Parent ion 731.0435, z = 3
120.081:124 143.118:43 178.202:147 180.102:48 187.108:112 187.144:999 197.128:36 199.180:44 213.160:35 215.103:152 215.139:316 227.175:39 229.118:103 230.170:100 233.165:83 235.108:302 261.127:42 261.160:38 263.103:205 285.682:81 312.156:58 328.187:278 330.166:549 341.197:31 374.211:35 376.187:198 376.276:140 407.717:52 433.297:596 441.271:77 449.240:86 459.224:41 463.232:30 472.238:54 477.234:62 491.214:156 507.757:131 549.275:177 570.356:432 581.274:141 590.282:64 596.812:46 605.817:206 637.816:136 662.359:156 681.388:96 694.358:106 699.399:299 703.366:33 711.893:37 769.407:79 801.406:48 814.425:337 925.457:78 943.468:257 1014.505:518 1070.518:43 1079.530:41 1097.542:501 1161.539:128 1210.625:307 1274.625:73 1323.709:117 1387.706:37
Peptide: TLDFIDVLLM(ox)AEDEHGK(tmt)
Reliability: near certain
Also possible: -
Mods: oxidation on M10 and a TMT 6/10/11-plex tag on K17 | Elemental formula: C94[13C]4H156N21[15N]O32S | Calculated monoisotopic mass: 2190.1081 Da | Precursor error: +0.2 ppm | Cleavages seen: 14 of 16 | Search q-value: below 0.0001 | Protein: Cytochrome P450 CYP4F13 (Cyp4f13, Q99N19) | Position in protein: 294-310 | Precursor neutral mass: 2190.109 Da | Residues whose order the peaks leave open: T1-L2, D6-V7
Fragment annotation:
376.276: y1
433.297: y2
570.356: y3
285.682: y3++
699.399: y4
814.425: y5
407.717: y5++
943.468: y6
472.238: y6++
1014.505: y7
507.757: y7++
1161.539: y8
581.274: y8++
1274.625: y9
637.816: y9++
1387.706: y10
694.358: y10++
801.406: y12++
215.139: b2
330.166: b3
477.234: b4
681.388: y4-H2O
341.197: y4-H2O++
925.457: y6-H2O
463.232: y6-H2O++
1097.542: y8-CH4SO
549.275: y8-CH4SO++
1210.625: y9-CH4SO
605.817: y9-CH4SO++
1323.709: y10-CH4SO
662.359: y10-CH4SO++
769.407: y12-CH4SO++
197.128: b2-H2O
312.156: b3-H2O
459.224: b4-H2O
187.144: a2
449.240: a4
187.108: int. DV-CO
199.180: int. LL-CO
213.160: int. VL
215.103: int. DV
227.175: int. LL
229.118: int. LD
233.165: int. FI-CO
235.108: int. DF-CO
261.127: int. LM(ox)
261.160: int. FI
263.103: int. DF
328.187: int. IDV
374.211: int. LLM(ox)
376.187: int. LDF
441.271: int. IDVL
491.214: int. DFID
120.081: imm. F
230.170: tag ion

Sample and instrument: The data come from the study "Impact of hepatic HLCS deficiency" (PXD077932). Biological source: Mus musculus. Experimental condition: run type: fraction series; material: liver; genotype: Hlcs floxed; time: 24 h fasted; tmt mix: eGFP-injected control and iCre-injected Hlcs liver knockout; fraction: 14. enzyme=trypsin. Instrument used: Orbitrap Fusion Lumos. Fragmentation used: HCD.